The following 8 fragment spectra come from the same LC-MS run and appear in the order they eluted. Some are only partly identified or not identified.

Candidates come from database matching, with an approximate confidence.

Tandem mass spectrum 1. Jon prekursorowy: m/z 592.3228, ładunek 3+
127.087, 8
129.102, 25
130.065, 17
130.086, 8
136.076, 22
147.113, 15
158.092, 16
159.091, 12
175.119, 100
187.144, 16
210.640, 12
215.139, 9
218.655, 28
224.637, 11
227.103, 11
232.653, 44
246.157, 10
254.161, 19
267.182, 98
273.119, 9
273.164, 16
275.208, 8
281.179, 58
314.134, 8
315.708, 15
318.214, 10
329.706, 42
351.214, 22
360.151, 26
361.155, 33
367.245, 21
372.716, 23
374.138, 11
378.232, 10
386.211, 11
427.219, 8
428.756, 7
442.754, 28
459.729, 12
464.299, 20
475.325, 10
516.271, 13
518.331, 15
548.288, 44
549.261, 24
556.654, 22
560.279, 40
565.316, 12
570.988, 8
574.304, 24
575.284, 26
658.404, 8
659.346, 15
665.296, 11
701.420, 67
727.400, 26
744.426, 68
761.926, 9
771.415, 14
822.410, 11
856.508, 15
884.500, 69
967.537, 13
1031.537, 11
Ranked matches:
  LPRPPPPEM(+15.99)PESLK(+43.01)K [probable]
What each peak is: 147.113 y1; 318.214 y2; 518.331 y4; 744.426 y6; 372.716 y6(2+); 367.245 b3; 464.299 b4; 232.653 b4(2+); 281.179 b5(2+); 658.404 b6; 329.706 b6(2+); 378.232 b7(2+); 884.500 b8; 442.754 b8(2+); 1031.537 b9; 516.271 b9(2+); 129.102 y1-H2O; 130.086 y1-NH3; 727.400 y6-NH3; 175.119 b3-H2O(2+); 967.537 b9-CH4SO; 856.508 a8; 570.988 precursor-CH4SO(3+); 227.103 PE internal; 254.161 PR internal; 314.134 PES internal; 351.214 PRP internal; 374.138 PEM(+15.99) internal; 427.219 PESL internal; 665.296 PPPPEM(+15.99) internal

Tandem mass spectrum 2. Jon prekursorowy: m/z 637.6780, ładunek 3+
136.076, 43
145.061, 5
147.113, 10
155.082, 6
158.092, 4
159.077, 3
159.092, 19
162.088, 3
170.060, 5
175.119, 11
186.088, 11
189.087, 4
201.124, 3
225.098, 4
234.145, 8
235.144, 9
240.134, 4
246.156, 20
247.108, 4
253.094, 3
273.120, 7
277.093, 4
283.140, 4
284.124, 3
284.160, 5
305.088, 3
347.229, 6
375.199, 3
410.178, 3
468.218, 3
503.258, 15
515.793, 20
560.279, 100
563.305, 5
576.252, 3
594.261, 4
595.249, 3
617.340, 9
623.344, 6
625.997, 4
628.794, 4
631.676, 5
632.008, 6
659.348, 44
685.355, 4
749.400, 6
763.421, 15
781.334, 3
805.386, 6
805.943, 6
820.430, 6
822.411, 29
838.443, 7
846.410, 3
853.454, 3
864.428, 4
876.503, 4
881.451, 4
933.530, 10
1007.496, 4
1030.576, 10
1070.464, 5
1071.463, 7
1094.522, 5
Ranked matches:
  EK(+43.01)IKSDHPGISITDLSK [possible]
  (+43.01)-EKIKSDHPGISITDLSK [unlikely]
What each peak is, taking the likeliest candidate: 147.113 y1; 234.145 y2; 347.229 y3; 563.305 y5; 763.421 y7; 876.503 y8; 933.530 y9; 1030.576 y10; 515.793 y10(2+); 685.355 y13(2+); 749.400 y14(2+); 805.943 y15(2+); 881.451 b7; 283.140 b2-H2O; 284.124 b2-NH3; 864.428 b7-NH3; 853.454 a7; 631.676 precursor-H2O(3+); 632.008 precursor-NH3(3+); 468.218 KSDH internal

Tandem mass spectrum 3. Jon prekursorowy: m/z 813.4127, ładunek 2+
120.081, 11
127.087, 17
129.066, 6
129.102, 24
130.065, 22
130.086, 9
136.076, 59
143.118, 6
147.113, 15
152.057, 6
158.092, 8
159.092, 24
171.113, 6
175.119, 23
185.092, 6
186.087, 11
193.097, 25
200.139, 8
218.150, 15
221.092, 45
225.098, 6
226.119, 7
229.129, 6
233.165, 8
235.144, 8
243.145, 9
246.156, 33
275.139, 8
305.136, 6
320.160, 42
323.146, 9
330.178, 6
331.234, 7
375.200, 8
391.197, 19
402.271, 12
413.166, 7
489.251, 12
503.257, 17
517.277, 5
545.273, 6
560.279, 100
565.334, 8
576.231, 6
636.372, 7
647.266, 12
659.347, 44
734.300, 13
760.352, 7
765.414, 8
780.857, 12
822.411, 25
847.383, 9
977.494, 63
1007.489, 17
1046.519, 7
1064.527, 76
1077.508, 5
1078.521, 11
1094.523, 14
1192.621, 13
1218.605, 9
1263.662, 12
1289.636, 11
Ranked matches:
  GYVAK(+43.01)SPDEAYAIAK [probable]
What each peak is: 147.113 y1; 218.150 y2; 331.234 y3; 402.271 y4; 565.334 y5; 636.372 y6; 765.414 y7; 977.494 y9; 489.251 y9(2+); 1064.527 y10; 221.092 b2; 320.160 b3; 391.197 b4; 129.102 y1-H2O; 130.086 y1-NH3; 200.139 y2-H2O; 1046.519 y10-H2O; 1218.605 y11-NH3; 1289.636 y12-NH3; 545.273 b5-NH3; 193.097 a2; 143.118 VA-CO internal; 171.113 VA internal; 185.092 SP internal; 243.145 AK(+43.01) internal; 330.178 AK(+43.01)S internal; 413.166 PDEA internal; 576.231 PDEAY internal; 647.266 PDEAYA internal; 136.076 immonium Y

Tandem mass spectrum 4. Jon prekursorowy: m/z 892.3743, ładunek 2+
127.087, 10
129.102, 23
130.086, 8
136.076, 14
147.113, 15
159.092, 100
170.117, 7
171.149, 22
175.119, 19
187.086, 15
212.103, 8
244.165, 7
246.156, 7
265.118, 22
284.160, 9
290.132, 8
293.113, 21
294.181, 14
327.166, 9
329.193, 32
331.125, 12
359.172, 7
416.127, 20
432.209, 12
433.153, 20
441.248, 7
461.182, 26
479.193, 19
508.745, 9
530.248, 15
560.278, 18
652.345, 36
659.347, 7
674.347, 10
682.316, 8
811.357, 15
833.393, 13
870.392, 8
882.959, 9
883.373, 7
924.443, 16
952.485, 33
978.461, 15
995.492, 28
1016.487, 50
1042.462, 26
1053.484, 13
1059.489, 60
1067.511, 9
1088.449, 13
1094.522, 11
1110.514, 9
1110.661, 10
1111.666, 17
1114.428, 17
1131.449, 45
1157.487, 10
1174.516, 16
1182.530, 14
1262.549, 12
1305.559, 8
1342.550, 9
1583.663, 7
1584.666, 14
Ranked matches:
  EYWMDPEGEM(+15.99)K(+43.01)PGR [probable]
What each peak is: 175.119 y1; 329.193 y3; 833.393 y7; 1059.489 y9; 530.248 y9(2+); 1174.516 y10; 1305.559 y11; 293.113 b2; 479.193 b3; 995.492 y9-CH4SO; 1042.462 y9-NH3; 1110.514 y10-CH4SO; 1157.487 y10-NH3; 461.182 b3-H2O; 265.118 a2; 883.373 precursor-H2O(2+); 433.153 WMD internal; 136.076 immonium Y; 159.092 immonium W

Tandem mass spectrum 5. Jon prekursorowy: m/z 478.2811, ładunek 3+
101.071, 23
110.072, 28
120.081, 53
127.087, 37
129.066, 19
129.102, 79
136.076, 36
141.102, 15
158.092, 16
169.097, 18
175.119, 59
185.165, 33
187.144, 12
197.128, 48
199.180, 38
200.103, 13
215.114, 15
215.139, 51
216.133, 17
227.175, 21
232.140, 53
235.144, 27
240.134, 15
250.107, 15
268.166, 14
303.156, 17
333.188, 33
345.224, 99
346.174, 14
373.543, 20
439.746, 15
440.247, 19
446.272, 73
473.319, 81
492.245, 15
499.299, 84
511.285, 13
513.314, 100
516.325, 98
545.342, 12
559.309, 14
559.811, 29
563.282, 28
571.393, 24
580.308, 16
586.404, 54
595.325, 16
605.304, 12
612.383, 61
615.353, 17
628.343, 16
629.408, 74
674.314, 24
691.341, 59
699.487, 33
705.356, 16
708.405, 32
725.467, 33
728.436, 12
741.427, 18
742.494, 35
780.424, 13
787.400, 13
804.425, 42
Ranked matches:
  SKEFAQIIK(+43.01)IGR [probable]
What each peak is: 175.119 y1; 232.140 y2; 345.224 y3; 516.325 y4; 629.408 y5; 742.494 y6; 216.133 b2; 492.245 b4; 563.282 b5; 691.341 b6; 346.174 b6(2+); 804.425 b7; 158.092 y1-NH3; 215.114 y2-NH3; 499.299 y4-NH3; 612.383 y5-NH3; 725.467 y6-NH3; 674.314 b6-NH3; 787.400 b7-NH3; 199.180 II-CO internal; 200.103 AQ internal; 227.175 II internal; 101.071 immonium Q; 120.081 immonium F

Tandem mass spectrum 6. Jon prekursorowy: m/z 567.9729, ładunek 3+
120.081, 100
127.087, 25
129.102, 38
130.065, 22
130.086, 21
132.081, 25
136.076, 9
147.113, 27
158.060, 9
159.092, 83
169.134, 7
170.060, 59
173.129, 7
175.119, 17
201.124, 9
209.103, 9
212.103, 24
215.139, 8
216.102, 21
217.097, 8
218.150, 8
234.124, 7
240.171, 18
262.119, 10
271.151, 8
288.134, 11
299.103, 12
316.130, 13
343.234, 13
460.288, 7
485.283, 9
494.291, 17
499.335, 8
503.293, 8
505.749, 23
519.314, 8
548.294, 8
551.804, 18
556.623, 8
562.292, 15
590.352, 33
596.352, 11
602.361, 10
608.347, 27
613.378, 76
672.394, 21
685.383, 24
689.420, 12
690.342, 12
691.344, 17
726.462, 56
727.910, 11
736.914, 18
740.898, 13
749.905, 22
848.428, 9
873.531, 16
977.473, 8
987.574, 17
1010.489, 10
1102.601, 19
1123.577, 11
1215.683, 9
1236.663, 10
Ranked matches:
  WEK(+43.01)LDNFINRPVK [likely]
  (+43.01)-WEKLDNFINRPVK [unlikely]
What each peak is, taking the likeliest candidate: 147.113 y1; 343.234 y3; 499.335 y4; 613.378 y5; 726.462 y6; 873.531 y7; 987.574 y8; 494.291 y8(2+); 1102.601 y9; 551.804 y9(2+); 1215.683 y10; 608.347 y10(2+); 316.130 b2; 129.102 y1-H2O; 130.086 y1-NH3; 596.352 y5-NH3; 685.383 y11-NH3(2+); 749.905 y12-NH3(2+); 288.134 a2; 234.124 NF-CO internal; 262.119 NF internal; 271.151 NR internal; 120.081 immonium F; 159.092 immonium W

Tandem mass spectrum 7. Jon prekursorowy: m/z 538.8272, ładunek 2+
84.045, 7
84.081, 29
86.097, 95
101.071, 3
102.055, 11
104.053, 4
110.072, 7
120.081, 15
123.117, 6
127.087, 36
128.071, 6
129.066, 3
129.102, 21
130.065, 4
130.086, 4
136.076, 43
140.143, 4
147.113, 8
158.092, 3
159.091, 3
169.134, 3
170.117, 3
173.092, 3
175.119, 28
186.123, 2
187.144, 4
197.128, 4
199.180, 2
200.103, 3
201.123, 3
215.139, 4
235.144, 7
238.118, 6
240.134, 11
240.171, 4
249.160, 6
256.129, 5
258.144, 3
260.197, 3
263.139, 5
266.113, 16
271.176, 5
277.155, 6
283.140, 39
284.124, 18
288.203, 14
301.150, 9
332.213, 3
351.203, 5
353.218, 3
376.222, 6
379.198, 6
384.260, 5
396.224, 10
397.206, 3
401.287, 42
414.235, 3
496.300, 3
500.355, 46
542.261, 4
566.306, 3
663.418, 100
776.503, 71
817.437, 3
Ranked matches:
  EK(+43.01)IYVLLR [probable]
What each peak is: 175.119 y1; 288.203 y2; 401.287 y3; 500.355 y4; 663.418 y5; 332.213 y5(2+); 776.503 y6; 301.150 b2; 414.235 b3; 158.092 y1-NH3; 271.176 y2-NH3; 384.260 y3-NH3; 283.140 b2-H2O; 284.124 b2-NH3; 396.224 b3-H2O; 397.206 b3-NH3; 102.055 a1; 235.144 YV-CO internal; 249.160 IY-CO internal; 263.139 YV internal; 277.155 IY internal; 376.222 IYV internal; 84.045 immonium E-H2O; 86.097 immonium L/I; 136.076 immonium Y

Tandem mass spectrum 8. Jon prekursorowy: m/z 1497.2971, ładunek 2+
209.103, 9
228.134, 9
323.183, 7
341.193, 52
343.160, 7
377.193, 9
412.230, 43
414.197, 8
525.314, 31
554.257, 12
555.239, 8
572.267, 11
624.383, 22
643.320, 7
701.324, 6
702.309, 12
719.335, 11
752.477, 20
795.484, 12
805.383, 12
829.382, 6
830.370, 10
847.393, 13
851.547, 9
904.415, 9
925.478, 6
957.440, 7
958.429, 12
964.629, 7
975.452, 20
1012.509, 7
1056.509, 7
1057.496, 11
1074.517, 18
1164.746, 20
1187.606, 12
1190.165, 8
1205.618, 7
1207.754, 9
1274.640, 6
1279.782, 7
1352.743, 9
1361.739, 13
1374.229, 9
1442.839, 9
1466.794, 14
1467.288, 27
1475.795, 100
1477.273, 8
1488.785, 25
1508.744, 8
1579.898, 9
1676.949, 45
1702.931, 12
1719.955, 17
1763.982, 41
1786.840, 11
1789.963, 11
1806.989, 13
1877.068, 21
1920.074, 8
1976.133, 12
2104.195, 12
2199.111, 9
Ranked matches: no confident match

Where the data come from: Origin (species): Homo sapiens. Conditions of this sample: strain: SH-SY5Y; material: cells; genotype: stably expressing Tau minigene; treatment: GAPDH mRNA probe pull-down (control); extract: RNA antisense purification after UV crosslinking. The enzyme used for digestion was trypsin. Peptides were fragmented with HCD and the spectra were recorded on Q Exactive HF.